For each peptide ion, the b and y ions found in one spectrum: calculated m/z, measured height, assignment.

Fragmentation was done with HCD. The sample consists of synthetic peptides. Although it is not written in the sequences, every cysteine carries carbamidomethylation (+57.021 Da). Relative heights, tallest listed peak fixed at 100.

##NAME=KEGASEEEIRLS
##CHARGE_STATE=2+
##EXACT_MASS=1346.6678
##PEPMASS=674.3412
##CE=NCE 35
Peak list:
* 219.134;3 y2+
* 258.145;17 b2+
* 315.166;4 b3+
* 375.235;13 y3+
* 386.203;6 b4+
* 473.235;3 b5+
* 488.319;39 y4+
* 565.278;16 b10++
* 602.278;3 b6+
* 617.362;18 y5+
* 621.820;4 b11++
* 731.321;4 b7+
* 746.404;28 y6+
* 860.363;7 b8+
* 875.447;17 y7+
* 962.479;45 y8+
* 973.447;3 b9+
* 1033.516;15 y9+
* 1090.537;100 y10+
* 1219.580;63 y11+

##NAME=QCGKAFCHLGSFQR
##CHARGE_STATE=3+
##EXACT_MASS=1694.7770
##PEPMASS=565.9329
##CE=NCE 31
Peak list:
* 175.119;9 y1+
* 289.096;4 b2+
* 303.178;1 y2+
* 346.118;1 b3+
* 422.725;13 y7++
* 450.246;3 y3+
* 495.208;1 b8++
* 502.740;7 y8++
* 537.278;9 y4+
* 545.250;1 b5+
* 551.750;1 b9++
* 576.274;10 y9++
* 594.299;100 y5+
* 611.793;16 y10++
* 675.840;4 y11++
* 692.318;2 b6+
* 697.311;1 b12++
* 704.351;24 y12++
* 707.383;42 y6+
* 784.366;8 y13++
* 844.442;11 y7+
* 852.349;1 b7+
* 1004.473;4 y8+
* 1151.542;2 y9+
* 1222.579;1 y10+

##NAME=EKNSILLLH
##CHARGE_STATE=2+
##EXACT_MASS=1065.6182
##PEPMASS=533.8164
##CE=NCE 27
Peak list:
* 156.077;100 y1+
* 258.145;7 b2+
* 269.161;36 y2+
* 372.188;12 b3+
* 382.245;25 y3+
* 399.740;1 b7++
* 459.220;3 b4+
* 469.295;24 y8++
* 495.329;45 y4+
* 572.304;4 b5+
* 608.413;15 y5+
* 685.388;4 b6+
* 695.445;30 y6+
* 798.472;8 b7+
* 809.488;67 y7+
* 911.556;11 b8+

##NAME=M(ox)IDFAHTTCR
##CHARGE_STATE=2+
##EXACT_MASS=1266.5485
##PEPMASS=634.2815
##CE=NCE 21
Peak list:
* 175.119;18 y1+
* 261.127;42 b2+
* 376.154;63 b3+
* 504.222;46 y8++
* 537.245;48 y4+
* 594.259;51 b5+
* 674.304;100 y5+
* 731.318;26 b6+
* 745.341;61 y6+
* 892.409;56 y7+
* 1007.436;96 y8+

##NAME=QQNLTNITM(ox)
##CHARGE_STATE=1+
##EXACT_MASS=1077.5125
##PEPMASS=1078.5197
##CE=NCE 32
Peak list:
* 166.053;18 y1+
* 257.124;44 b2+
* 267.101;100 y2+
* 371.167;48 b3+
* 380.185;13 y3+
* 484.251;26 b4+
* 494.228;9 y4+
* 585.299;15 b5+
* 595.276;7 y5+
* 699.342;11 b6+
* 708.360;2 y6+
* 812.426;6 b7+
* 913.474;3 b8+

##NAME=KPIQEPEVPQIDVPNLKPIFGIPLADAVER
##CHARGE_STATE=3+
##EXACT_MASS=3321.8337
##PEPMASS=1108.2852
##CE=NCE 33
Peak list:
* 175.119;5 y1+
* 226.155;4 b2+
* 304.162;1 y2+
* 339.239;5 b3+
* 467.298;3 b4+
* 474.267;18 y4+
* 509.782;1 b9++
* 573.811;2 b10++
* 589.294;2 y5+
* 596.340;15 b5+
* 630.353;2 b11++
* 660.331;2 y6+
* 687.867;9 b12++
* 699.393;4 y13++
* 737.401;4 b13++
* 763.440;8 y14++
* 773.415;1 y7+
* 822.436;4 b7+
* 870.468;26 y8+
* 899.491;2 b16++
* 921.504;40 b8+
* 925.530;14 y17++
* 975.065;8 y18++
* 983.552;2 y9+
* 1018.557;1 b9+
* 1032.578;1 y19++
* 1040.573;10 y10+
* 1146.615;5 b10+
* 1187.642;12 y11+
* 1201.676;14 y22++
* 1227.194;1 b22++
* 1251.210;1 y23++
* 1259.699;4 b11+
* 1300.726;4 y12+
* 1315.731;1 y24++
* 1364.258;9 y25++
* 1374.726;16 b12+
* 1397.779;100 y13+
* 1425.294;1 b26++
* 1428.779;2 y26++
* 1473.795;26 b13+
* 1525.874;7 y14+
* 1549.350;1 y28++
* 1638.958;1 y15+
* 1797.974;2 b16+
* 1850.053;5 y17+
* 1926.069;1 b17+

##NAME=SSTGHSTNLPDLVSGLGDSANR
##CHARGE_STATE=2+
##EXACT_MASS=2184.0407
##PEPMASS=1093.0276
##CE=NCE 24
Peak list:
* 175.119;6 y1+
* 289.162;4 y2+
* 360.199;2 y3+
* 447.231;42 y4+
* 470.199;29 b5+
* 557.231;21 b6+
* 562.258;4 y5+
* 619.279;17 y6+
* 658.279;10 b7+
* 732.363;3 y7+
* 772.322;22 b8+
* 789.385;12 y8+
* 858.432;4 y17++
* 876.417;42 y9+
* 885.406;100 b9+
* 926.961;13 y18++
* 955.472;13 y19++
* 975.485;15 y10+
* 982.459;2 b10+
* 1005.996;12 y20++
* 1049.512;2 y21++
* 1088.569;31 y11+
* 1097.486;22 b11+
* 1203.596;4 y12+
* 1210.570;8 b12+
* 1300.649;96 y13+
* 1309.638;21 b13+
* 1396.670;4 b14+
* 1413.733;15 y14+
* 1527.776;11 y15+
* 1566.776;8 b16+
* 1623.797;1 b17+
* 1628.824;14 y16+
* 1715.856;14 y17+
* 1738.824;11 b18+

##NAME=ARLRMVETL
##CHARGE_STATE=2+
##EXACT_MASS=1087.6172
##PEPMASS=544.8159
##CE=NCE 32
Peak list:
* 132.102;63 y1+
* 228.146;15 b2+
* 233.150;71 y2+
* 249.169;22 b4++
* 314.689;14 b5++
* 364.223;14 b6++
* 428.745;100 b7++
* 479.269;47 b8++
* 748.402;16 y6+
* 861.486;45 y7+

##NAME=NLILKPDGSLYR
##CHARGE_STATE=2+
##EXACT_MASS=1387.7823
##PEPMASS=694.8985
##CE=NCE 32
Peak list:
* 175.119;5 y1+
* 228.134;59 b2+
* 338.182;1 y2+
* 341.218;54 b3+
* 404.203;3 y7++
* 451.266;1 y3+
* 454.302;4 b4+
* 468.251;10 y8++
* 524.793;3 y9++
* 538.298;1 y4+
* 581.335;6 y10++
* 582.397;1 b5+
* 595.320;33 y5+
* 637.877;2 y11++
* 679.450;1 b6+
* 710.347;3 y6+
* 794.477;1 b7+
* 807.400;100 y7+
* 935.495;28 y8+
* 1048.579;35 y9+
* 1161.663;10 y10+

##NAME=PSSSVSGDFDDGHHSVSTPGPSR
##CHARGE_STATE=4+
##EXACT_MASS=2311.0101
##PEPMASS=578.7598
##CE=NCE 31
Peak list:
* 175.119;3 y1+
* 180.106;1 y3++
* 185.092;11 b2+
* 257.143;69 y5++
* 262.151;1 y2+
* 272.124;4 b3+
* 307.666;5 y6++
* 342.177;1 y10+++
* 359.156;10 b4+
* 359.204;13 y3+
* 416.225;28 y4+
* 458.225;11 b5+
* 483.555;1 y14+++
* 504.871;7 b15+++
* 512.762;3 y10++
* 513.278;100 y5+
* 532.578;2 y15+++
* 537.894;6 b16+++
* 545.257;4 b6+
* 566.905;6 b17+++
* 570.920;1 y16+++
* 581.292;2 y11++
* 600.587;1 b18+++
* 602.278;1 b7+
* 609.802;5 y12++
* 614.326;6 y6+
* 618.938;2 y18+++
* 651.961;1 y19+++
* 667.316;10 y13++
* 701.358;18 y7+
* 713.287;4 b14++
* 717.305;20 b8+
* 724.829;22 y14++
* 756.803;10 b15++
* 798.363;12 y15++
* 800.426;3 y8+
* 806.337;4 b16++
* 849.853;4 b17++
* 855.877;4 y16++
* 864.373;2 b9+
* 884.388;9 y17++
* 887.458;5 y9+
* 900.377;3 b18++
* 927.904;10 y18++
* 977.414;2 b20++
* 977.438;2 y19++
* 1024.517;4 y10+

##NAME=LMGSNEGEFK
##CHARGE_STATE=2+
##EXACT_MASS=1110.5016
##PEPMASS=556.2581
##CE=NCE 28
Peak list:
* 147.113;4 y1+
* 245.132;16 b2+
* 294.181;6 y2+
* 302.153;2 b3+
* 389.185;1 b4+
* 405.685;1 y7++
* 423.224;1 y3+
* 434.196;1 y8++
* 480.245;5 y4+
* 499.716;9 y9++
* 609.288;2 y5+
* 632.271;1 b6+
* 723.331;5 y6+
* 810.363;5 y7+
* 818.335;1 b8+
* 867.384;100 y8+
* 998.425;21 y9+

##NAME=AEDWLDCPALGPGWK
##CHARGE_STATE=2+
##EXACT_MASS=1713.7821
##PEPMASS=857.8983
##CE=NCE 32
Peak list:
* 147.113;10 y1+
* 201.087;24 b2+
* 316.114;54 b3+
* 333.192;10 y2+
* 390.214;5 y3+
* 487.266;66 y4+
* 502.193;20 b4+
* 544.288;100 y5+
* 615.277;12 b5+
* 657.372;38 y6+
* 728.409;8 y7+
* 730.304;5 b6+
* 825.462;98 y8+
* 985.492;59 y9+
* 1100.519;100 y10+
* 1213.603;51 y11+
* 1399.683;7 y12+
* 1514.710;6 y13+

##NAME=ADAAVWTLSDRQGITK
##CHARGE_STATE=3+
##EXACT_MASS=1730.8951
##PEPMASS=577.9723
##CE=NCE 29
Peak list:
* 147.113;9 y1+
* 187.071;27 b2+
* 248.160;12 y2+
* 258.108;35 b3+
* 329.146;18 b4+
* 361.245;1 y3+
* 409.230;1 y7++
* 418.266;1 y4+
* 428.214;5 b5+
* 452.746;3 y8++
* 509.288;6 y9++
* 546.325;1 y5+
* 559.812;26 y10++
* 652.852;100 y11++
* 702.386;65 y12++
* 737.904;38 y13++
* 742.878;1 b14++
* 773.423;44 y14++
* 817.453;3 y7+
* 830.936;16 y15++
* 904.485;10 y8+
* 915.457;1 b9+
* 1017.569;8 y9+
* 1118.616;10 y10+
* 1304.696;3 y11+